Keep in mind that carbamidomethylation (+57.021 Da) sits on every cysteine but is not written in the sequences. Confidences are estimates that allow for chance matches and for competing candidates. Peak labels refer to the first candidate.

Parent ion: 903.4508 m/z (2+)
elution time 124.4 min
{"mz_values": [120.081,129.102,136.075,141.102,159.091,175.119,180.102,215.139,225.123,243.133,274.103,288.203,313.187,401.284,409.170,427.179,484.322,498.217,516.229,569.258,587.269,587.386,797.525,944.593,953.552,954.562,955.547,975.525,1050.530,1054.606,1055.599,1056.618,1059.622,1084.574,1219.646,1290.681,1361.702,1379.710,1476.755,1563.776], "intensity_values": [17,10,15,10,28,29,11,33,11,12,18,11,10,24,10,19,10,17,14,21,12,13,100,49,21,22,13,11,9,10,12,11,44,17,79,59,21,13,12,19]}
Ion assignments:
- y1, 175.119
- y2, 288.203
- y3, 401.284
- y5, 587.386
- y7, 797.525
- y8, 944.593
- y9, 1059.622
- y10, 1219.646
- y11, 1290.681
- y12, 1361.702
- y13, 1476.755
- y14, 1563.776
- b2, 243.133
- b5, 516.229
- b6, 587.269
- b2-H2O, 225.123
- b4-H2O, 427.179
- b5-H2O, 498.217
- b6-H2O, 569.258
- a2, 215.139
- int SDA, 274.103
- imm F, 120.081
Putative IDs:
#1 ELSDAACDFPLSVLIR | 90%
Modifications: only the fixed ones | Formula: C79H128N20O26S | Calculated mass: 1804.9029 Da | Error: -8.8 ppm | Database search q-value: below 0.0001 | Residues whose order the peaks leave open: E1-L2, P10-L11, S12-V13

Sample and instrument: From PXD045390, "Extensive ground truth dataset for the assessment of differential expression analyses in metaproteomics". Enzyme: trypsin. MS instrument: Orbitrap Exploris 480 | fragmentation: HCD.